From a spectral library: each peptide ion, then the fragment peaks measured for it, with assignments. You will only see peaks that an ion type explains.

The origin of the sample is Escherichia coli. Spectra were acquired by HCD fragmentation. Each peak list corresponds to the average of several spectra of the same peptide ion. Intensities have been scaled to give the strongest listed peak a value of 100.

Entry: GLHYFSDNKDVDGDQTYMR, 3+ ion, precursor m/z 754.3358
175.119 24 y1
273.135 16 int. HY-CO
290.161 41 b3-H2O
301.130 22 int. HY
306.160 8 y2
308.172 100 b3
443.240 13 a4
469.223 11 y3
471.235 26 b4
570.270 13 y4
589.267 13 b10^2+
618.303 14 b5
698.328 39 y5
721.322 8 y12^2+
813.356 10 y6
820.361 12 b7
870.377 83 y7
895.887 14 y15^2+
934.408 10 b8
969.420 7 b17-H2O^2+
977.416 15 y16^2+
985.403 82 y8
1084.472 48 y9
1199.499 51 y10
Match probability: 0.99

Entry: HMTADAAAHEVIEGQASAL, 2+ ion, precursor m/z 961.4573
110.072 76 immonium H
241.111 12 a2
269.106 100 b2
315.129 7 int. EGQ
370.154 13 b3
518.218 68 b10^2+
556.218 15 b5
567.753 73 b11^2+
624.293 29 b12^2+
627.252 7 b6
688.821 26 b13^2+
698.286 10 b7
717.328 13 b14^2+
769.325 33 b8
781.352 16 b15^2+
816.870 15 b16^2+
817.383 13 b16^2+ iso1
851.386 29 b17-H2O^2+
906.382 16 b9
1035.426 26 b10
1134.489 43 b11
1247.578 16 b12
Match probability: 0.99

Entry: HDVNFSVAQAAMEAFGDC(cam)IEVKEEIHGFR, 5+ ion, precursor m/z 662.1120
233.095 25 int. ME-CO
253.093 23 b2
261.090 49 int. ME
341.651 84 b6-H2O^2+
352.161 17 b3
379.208 45 y3
391.186 58 b7-H2O^2+
400.191 21 b7^2+
435.709 42 b8^2+
466.204 43 b4
516.268 47 y4
535.256 48 b10^2+
612.628 16 y15^3+
613.269 50 b5
622.325 17 y10^2+
629.352 25 y5
682.293 100 b6-H2O
700.303 58 b6
758.394 25 y6
758.880 34 y12^2+
759.386 37 y12^2+ iso1
781.362 40 b7-H2O
799.372 77 b7
816.396 19 y13^2+
844.905 93 y14^2+
870.411 33 b8
887.436 51 y7
918.439 64 y15^2+
953.958 64 y16^2+
1015.531 50 y8
1018.483 35 y17^2+
1114.601 30 y9
1243.643 34 y10
Match probability: 0.99

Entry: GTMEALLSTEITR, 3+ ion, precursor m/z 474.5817
131.082 26 a2
158.093 16 y1-NH3
159.077 23 b2
175.119 100 y1
186.124 22 y3-H2O^2+
259.140 17 y2-NH3
276.166 28 y2
332.127 50 int. MEA
389.252 70 y3
518.294 61 y4
585.270 18 b6-H2O
619.342 50 y5
706.373 78 y6
819.459 27 y7
Match probability: 0.99